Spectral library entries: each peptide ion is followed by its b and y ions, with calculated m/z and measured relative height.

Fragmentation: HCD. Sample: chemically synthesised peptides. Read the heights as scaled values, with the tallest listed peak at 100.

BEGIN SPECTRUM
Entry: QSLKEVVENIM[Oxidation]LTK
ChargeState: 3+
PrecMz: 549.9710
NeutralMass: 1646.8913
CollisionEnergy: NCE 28
864.450, 100.0 = y7
735.407, 94.3 = y6
508.280, 60.0 = y4
621.364, 42.8 = y5
685.388, 40.0 = b6
248.160, 25.7 = y2
147.113, 22.9 = y1
361.245, 20.0 = y3
716.908, 20.0 = y12^2+
760.424, 20.0 = y13^2+
963.518, 20.0 = y8
784.456, 14.3 = b7
311.186, 11.4 = y5^2+
482.263, 11.4 = y8^2+
660.366, 11.4 = y11^2+
343.198, 8.6 = b6^2+
514.275, 8.6 = b9^2+
586.320, 8.6 = b5
216.098, 5.7 = b2
368.207, 5.7 = y6^2+
392.732, 5.7 = b7^2+
432.728, 5.7 = y7^2+
457.253, 5.7 = b8^2+
751.400, 5.7 = b13^2+
1027.542, 5.7 = b9
570.817, 2.9 = b10^2+
644.334, 2.9 = b11^2+
913.499, 2.9 = b8
1062.586, 2.9 = y9
1191.629, 2.9 = y10
END SPECTRUM

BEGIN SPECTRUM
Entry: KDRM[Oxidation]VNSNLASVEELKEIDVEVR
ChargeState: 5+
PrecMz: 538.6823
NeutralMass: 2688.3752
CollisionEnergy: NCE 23
539.289, 100.0 = y14^3+
537.772, 37.1 = b9^2+
679.862, 36.1 = y11^2+
772.912, 28.9 = y13^2+
481.230, 20.6 = b8^2+
616.806, 20.6 = b11^2+
617.325, 15.5 = y5
573.290, 13.4 = b10^2+
403.230, 12.4 = y3
615.340, 11.3 = y10^2+
730.035, 11.3 = b19^3+
550.819, 7.2 = y9^2+
666.340, 7.2 = b12^2+
274.187, 6.2 = y2
502.298, 6.2 = y4
729.396, 5.2 = y12^2+
653.998, 4.1 = b17^3+
411.540, 3.1 = b11^3+
486.600, 3.1 = y12^3+
494.277, 3.1 = y8^2+
175.119, 2.1 = y1
251.653, 2.1 = y4^2+
358.850, 2.1 = b9^3+
382.529, 2.1 = b10^3+
515.610, 2.1 = y13^3+
730.862, 2.1 = b13^2+
808.430, 2.1 = y14^2+
859.452, 2.1 = y7
646.334, 1.0 = b5
795.383, 1.0 = b14^2+
END SPECTRUM

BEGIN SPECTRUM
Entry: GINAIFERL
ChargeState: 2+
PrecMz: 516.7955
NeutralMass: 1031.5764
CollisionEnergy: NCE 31
564.314, 100.0 = y4
862.478, 85.0 = y7
677.398, 76.0 = y5
748.435, 41.0 = y6
285.156, 34.0 = b3
356.193, 22.0 = b4
171.113, 15.0 = b2
288.203, 13.0 = y2
417.246, 13.0 = y3
END SPECTRUM

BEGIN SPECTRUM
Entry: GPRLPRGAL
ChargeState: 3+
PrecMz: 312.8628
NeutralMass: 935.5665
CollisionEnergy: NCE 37
339.214, 100.0 = b6^2+
311.183, 60.0 = b3
424.267, 33.0 = b4
132.102, 32.0 = y1
367.725, 31.0 = b7^2+
513.314, 21.0 = y5
155.081, 15.0 = b2
156.095, 11.0 = b3^2+
261.163, 10.0 = b5^2+
416.262, 9.0 = y4
521.319, 5.0 = b5
734.442, 5.0 = b7
END SPECTRUM